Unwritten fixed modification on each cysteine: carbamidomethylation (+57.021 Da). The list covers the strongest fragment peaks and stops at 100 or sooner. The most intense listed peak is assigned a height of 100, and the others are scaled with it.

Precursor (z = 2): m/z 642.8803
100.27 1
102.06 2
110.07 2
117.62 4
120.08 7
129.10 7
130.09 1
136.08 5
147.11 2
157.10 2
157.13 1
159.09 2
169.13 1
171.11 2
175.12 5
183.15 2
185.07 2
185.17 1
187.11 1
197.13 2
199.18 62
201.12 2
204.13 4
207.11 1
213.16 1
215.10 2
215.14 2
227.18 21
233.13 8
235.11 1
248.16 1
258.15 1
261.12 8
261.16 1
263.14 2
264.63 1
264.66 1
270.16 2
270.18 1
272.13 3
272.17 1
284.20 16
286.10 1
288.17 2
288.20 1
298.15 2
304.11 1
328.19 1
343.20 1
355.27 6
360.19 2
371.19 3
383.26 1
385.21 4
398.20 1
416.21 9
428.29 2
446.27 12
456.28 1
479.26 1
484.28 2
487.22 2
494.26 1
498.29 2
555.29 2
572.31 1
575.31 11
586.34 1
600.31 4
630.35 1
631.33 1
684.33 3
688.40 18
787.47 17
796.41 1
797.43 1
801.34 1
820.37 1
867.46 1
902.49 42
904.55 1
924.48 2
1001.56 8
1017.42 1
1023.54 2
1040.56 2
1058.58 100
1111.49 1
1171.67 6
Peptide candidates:
1. IIGVDVLEGTLR (99%)
Modifications: none
Chemical formula: C57H101N15O18
Calculated mass: 1283.7449 Da
Intensity explained: 75%
Bond coverage: 10 of 11
Precursor neutral mass: 1283.746 Da
Termini: one end was not made by the enzyme
Residues the ladder does not order: G9-T10
Annotated peaks:
102.06,immonium E
129.10,internal-GV-28
157.10,internal-GV
171.11,internal-IG
175.12,y1
185.17,internal-VL-28
187.11,internal-VD-28
197.13,internal-TL-18
199.18,a2
213.16,internal-VL
215.10,internal-VD
215.14,internal-TL
227.18,b2
272.13,internal-GVD
284.20,b3
288.20,y2
328.19,internal-DVL
355.27,a4
371.19,internal-GVDV
383.26,b4
385.21,internal-IGVD
446.27,y4
498.29,b5
575.31,y5
586.34,y11^2
688.40,y6
787.47,y7
902.49,y8
1001.56,y9
1040.56,y10-18
1058.58,y10
1171.67,y11

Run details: Digestion: trypsin. Fragmentation | HCD.